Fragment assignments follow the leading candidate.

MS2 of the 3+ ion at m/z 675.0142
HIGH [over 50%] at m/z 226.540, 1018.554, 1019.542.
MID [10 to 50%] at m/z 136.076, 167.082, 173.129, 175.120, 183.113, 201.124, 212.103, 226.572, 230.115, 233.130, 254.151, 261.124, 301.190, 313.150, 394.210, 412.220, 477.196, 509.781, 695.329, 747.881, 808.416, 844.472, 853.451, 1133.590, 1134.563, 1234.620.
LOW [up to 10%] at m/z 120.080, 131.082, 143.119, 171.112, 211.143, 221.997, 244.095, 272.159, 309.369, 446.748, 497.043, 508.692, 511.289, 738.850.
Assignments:
175.120: y1 +R
695.329: y5
808.416: y6 +I
1018.554: y8 +PL
509.781: y8++
1133.590: y9 +D
1234.620: y10 +T
747.881: y12++ +PY
230.115: b3 +ASA
212.103: b3-H2O
412.220: b5-H2O
511.289: b6-H2O
131.082: a2
136.076: imm Y
Likeliest peptide: ASAVTVPYTDPLIYYHGR (probable, 90%)
Modified residues: none | Chemical formula: C94H139N23O27 | Calculated monoisotopic mass: 2022.0211 Da | Precursor mass error: -0.2 ppm | Explained intensity: 39% | Cleavages seen: 8 of 17 | Protein match: SGNH hydrolase-type esterase domain-containing protein (FOMPIDRAFT_1157607, S8EH10) | Residues: 30-47 | Neutral mass: 2022.021 Da | Peptide ends: one end was not made by the enzyme

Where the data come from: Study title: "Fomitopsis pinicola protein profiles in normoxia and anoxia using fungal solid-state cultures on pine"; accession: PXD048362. The sample comes from Fomitopsis pinicola. The enzyme used for digestion was trypsin. What were the spectra measured on? Orbitrap Exploris 480.